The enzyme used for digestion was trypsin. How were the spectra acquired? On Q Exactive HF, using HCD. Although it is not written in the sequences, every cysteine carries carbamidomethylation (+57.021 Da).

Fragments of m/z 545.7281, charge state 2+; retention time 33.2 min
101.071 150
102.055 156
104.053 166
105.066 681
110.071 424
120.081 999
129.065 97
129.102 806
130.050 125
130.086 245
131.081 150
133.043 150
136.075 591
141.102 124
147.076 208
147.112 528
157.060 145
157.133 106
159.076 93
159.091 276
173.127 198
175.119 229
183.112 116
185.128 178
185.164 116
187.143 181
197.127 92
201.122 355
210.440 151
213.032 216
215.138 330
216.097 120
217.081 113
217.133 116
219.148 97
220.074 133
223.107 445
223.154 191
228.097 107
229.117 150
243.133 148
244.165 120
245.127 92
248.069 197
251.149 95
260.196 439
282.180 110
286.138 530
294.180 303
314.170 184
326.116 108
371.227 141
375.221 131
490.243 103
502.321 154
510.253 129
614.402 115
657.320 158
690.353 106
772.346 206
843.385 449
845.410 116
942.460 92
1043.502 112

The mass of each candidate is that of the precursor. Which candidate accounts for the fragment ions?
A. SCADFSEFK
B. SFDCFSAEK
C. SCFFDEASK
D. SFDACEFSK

A, that is, SCADFSEFK. Series b and y, matched ions: 7 for A, 1 for B, 3 for C and 2 for D.

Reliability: 0.99
Ions assigned:
* 102.055 = immonium E
* 120.081 = immonium F
* 129.102 = y1-H2O
* 130.086 = y1-NH3
* 133.043 = immonium C(cam)
* 147.112 = y1
* 220.074 = a2
* 248.069 = b2
* 294.180 = y2
* 510.253 = y4
* 657.320 = y5
* 772.346 = y6
* 843.385 = y7